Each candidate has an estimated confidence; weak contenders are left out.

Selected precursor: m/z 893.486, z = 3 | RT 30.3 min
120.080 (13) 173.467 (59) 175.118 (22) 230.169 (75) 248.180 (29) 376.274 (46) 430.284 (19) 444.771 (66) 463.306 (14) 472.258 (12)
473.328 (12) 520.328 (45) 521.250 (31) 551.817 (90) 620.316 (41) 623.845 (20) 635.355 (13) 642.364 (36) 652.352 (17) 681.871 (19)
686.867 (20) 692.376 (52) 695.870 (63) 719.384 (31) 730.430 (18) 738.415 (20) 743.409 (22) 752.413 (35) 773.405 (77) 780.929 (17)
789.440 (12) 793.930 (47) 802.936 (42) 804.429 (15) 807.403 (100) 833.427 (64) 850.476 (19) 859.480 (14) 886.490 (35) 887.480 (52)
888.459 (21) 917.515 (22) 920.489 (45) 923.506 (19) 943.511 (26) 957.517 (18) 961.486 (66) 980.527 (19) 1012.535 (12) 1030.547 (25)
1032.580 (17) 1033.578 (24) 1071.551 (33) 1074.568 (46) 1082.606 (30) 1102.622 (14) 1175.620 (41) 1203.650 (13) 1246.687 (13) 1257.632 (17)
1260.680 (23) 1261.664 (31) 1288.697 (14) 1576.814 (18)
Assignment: [TMT6plex]-K[TMT6plex]WDVDGSGSLTLQNVVSGMAR
Confidence in the match: 90%
Chemical formula: C110[13C]8H194N30[15N]2O36S
Calculated mass: 2677.4263 Da
Explained intensity: 50%
Protein match: GTPase-activating protein gyp2-like protein (CTHT_0007900, G0RZW8)
Protein positions: 716-736
Protein's organism: Chaetomium thermophilum
Neutral mass: 2677.436 Da
Order taken from the database: K1-D3, V4-D5, G6-S7, S17-A20
What each peak is: {"y1": 175.118, "y5": 521.250, "y6": 620.316, "y7": 719.384, "y8": 833.427, "y9": 961.486, "y10": 1074.568, "y11": 1175.620, "y12": 1288.697, "y16": 1576.814, "b3²⁺": 444.771, "b5": 1102.622, "b5²⁺": 551.817, "b7": 1246.687, "b7²⁺": 623.845, "b8²⁺": 652.352, "b9²⁺": 695.870, "b10²⁺": 752.413, "b11²⁺": 802.936, "b12²⁺": 859.480, "b13²⁺": 923.506, "b14²⁺": 980.527, "b9-H2O²⁺": 686.867, "b10-H2O²⁺": 743.409, "b11-H2O²⁺": 793.930, "b12-H2O²⁺": 850.476, "p-H2O³⁺": 887.480, "tag ion": 230.169}

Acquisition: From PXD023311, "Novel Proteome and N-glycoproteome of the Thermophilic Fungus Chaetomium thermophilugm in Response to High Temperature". The sample derives from Thermochaetoides thermophila. Recorded for this sample: strain: CGMCC 3.17990; material: mycelium; medium: CCM medium; time: 3 days growth; temperature: 30, 50 and 55 °C mixed in one TMT set; fraction: 3. For digestion, trypsin was used. Spectra were acquired by HCD fragmentation; the instrument was Q Exactive Plus.